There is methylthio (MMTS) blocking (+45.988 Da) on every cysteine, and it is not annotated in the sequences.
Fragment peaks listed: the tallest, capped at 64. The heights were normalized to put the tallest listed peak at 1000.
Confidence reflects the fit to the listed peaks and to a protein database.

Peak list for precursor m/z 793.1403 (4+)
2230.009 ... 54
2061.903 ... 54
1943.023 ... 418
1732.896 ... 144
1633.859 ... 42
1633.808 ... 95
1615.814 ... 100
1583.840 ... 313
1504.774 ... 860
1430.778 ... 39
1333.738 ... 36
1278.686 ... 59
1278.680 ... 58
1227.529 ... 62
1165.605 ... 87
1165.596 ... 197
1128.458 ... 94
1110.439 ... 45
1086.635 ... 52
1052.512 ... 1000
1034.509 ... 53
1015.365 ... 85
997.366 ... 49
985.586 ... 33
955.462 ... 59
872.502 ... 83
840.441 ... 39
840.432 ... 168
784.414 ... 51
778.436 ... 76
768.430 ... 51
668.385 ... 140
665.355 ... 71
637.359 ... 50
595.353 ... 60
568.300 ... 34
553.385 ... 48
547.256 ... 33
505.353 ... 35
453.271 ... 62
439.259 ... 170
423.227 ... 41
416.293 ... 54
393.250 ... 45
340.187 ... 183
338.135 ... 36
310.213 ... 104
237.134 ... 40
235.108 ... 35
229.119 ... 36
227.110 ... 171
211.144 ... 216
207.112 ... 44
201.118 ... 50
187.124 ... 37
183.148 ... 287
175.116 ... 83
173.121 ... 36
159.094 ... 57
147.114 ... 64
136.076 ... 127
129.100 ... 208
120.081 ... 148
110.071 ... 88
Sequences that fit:
1. YASICQMN(deam)GIVPIVEPEILPDGDHDLKR (confidence 90%)
2. YASICQ(deam)MNGIVPIVEPEILPDGDHDLKR (confidence 10%)
Mods: deamidation on N8 | Formula: C138H221N35O44S3 | Theoretical neutral mass: 3168.5294 Da | Error: +0.9 ppm | Cleavages seen: 15 of 27 | Protein: Fructose-bisphosphate aldolase (Q76BD9) | Location: 141-168 | Observed mass: 3168.532 Da
Interpreted peaks (first sequence): H immonium at 110.071; Y immonium at 136.076; y1 at 175.116; int(PI-CO) at 183.148; a2 at 207.112; int(PI) at 211.144; int(VE) at 229.119; b2 at 235.108; int(IVP) at 310.213; int(PEI) at 340.187; y3 at 416.293; int(PIVE) at 439.259; int(PEIL) at 453.271; int(PIVEPE) at 665.355; y5 at 668.385; y7 at 840.432; y8 at 955.462; b9-H2O at 997.366; b9 at 1015.365; y9-H2O at 1034.509; y9 at 1052.512; b10-H2O at 1110.439; b10 at 1128.458; y10 at 1165.596; b11 at 1227.529; y11 at 1278.680; y13 at 1504.774; y14-H2O at 1615.814; y14 at 1633.808; y15 at 1732.896; y17 at 1943.023

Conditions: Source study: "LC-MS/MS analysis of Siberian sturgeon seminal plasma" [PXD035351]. This one is from Acipenser baerii. The sample: material: seminal plasma; treatment: LH-RH injection. Proteins were proteolysed with trypsin. Run on Orbitrap Exploris 480.